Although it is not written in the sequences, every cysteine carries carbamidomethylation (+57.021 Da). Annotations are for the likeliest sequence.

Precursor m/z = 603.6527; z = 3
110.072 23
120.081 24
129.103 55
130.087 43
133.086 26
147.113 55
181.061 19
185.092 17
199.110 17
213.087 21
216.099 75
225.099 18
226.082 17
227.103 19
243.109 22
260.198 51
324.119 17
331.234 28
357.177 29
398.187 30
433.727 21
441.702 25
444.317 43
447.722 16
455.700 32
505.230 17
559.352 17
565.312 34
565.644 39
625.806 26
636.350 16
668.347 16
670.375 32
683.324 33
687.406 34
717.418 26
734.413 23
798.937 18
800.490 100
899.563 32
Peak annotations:
147.113 y1
260.198 y2
331.234 y3
444.317 y4
559.352 y5
687.406 y6
800.490 y7
899.563 y8
734.413 y13(2+)
798.937 y14(2+)
565.312 y15(3+)
213.087 b2
455.700 b8(2+)
505.230 b9(2+)
625.806 b11(2+)
683.324 b12(2+)
129.103 y1-H2O
130.087 y1-NH3
324.119 b3-H2O
227.103 b4-NH3(2+)
185.092 a2
225.099 int SH
357.177 int IQD
110.072 imm(H)
565.644 y15(3+) iso1
Possible identities:
* DPEKSESHVIQDIALK: 0.99
PTMs: none; Molecular formula: C78H129N21O28; Theoretical neutral mass: 1807.9316 Da; Error: +2.6 ppm; Matched intensity: 68%; Protein: DENN domain-containing protein 10 (DENND10, Q8TCE6); Location: 289-304; Species: Homo sapiens; Neutral mass: 1807.936 Da

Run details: The sample analysed here came from Homo sapiens. Fragmented by HCD.